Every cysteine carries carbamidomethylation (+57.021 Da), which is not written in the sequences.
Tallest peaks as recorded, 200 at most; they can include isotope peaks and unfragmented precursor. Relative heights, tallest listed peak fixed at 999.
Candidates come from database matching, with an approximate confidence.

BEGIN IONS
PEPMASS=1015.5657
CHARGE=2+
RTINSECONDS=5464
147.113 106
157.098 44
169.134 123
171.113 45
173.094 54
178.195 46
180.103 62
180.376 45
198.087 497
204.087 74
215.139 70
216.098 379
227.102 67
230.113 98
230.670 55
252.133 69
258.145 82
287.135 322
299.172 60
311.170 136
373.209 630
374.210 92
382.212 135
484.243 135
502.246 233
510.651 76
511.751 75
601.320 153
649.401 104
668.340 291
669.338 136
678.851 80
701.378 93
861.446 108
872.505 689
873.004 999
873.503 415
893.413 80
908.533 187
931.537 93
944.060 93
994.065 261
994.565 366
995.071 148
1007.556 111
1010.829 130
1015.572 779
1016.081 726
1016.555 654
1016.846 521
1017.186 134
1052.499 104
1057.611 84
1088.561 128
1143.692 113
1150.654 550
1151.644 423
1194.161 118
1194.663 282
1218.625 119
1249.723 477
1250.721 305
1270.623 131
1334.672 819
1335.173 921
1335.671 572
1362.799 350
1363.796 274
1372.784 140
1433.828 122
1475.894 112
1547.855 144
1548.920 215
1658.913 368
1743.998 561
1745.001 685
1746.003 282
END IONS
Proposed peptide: [Carbamyl]-TAAPVNALVSHLLVVEPEK
Estimated confidence: very high, 99%
Alternative assignments: -
Molecular formula: C91H152N24O28
Mass error: -1.9 ppm
Neutral mass: 2029.117 Da
Order not fixed by the main ion series: T1-A2, P4-N6, S10-V14, P17-E18
Peak assignments: [(147.113, "y1+"), (198.087, "b2-H2O+"), (216.098, "b2+"), (227.102, "internal EP"), (258.145, "y2-H2O+"), (287.135, "b3+"), (299.172, "internal NAL"), (311.170, "internal PVN"), (373.209, "y3+"), (374.210, "y3+ 13C"), (382.212, "internal APVN"), (484.243, "y4-H2O+"), (502.246, "y4+"), (601.320, "y5+"), (668.340, "b7+"), (669.338, "b7+ 13C"), (872.505, "y16++"), (873.004, "y16++ 13C"), (873.503, "y16++ 13C2"), (1015.572, "prec++"), (1016.081, "prec++ 13C"), (1150.654, "y10+"), (1249.723, "y11+"), (1250.721, "y11+ 13C"), (1362.799, "y12+"), (1363.796, "y12+ 13C"), (1433.828, "y13+"), (1743.998, "y16+"), (1745.001, "y16+ 13C"), (1746.003, "y16+ 13C2")]

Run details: The biological source of the sample is Homo sapiens. Recorded for this sample: strain: U2OS; treatment: untreated; time: 0 h; extract: His10-SUMO-2 conjugate purification (denaturing). The protease here was trypsin. Precursors were fragmented using HCD.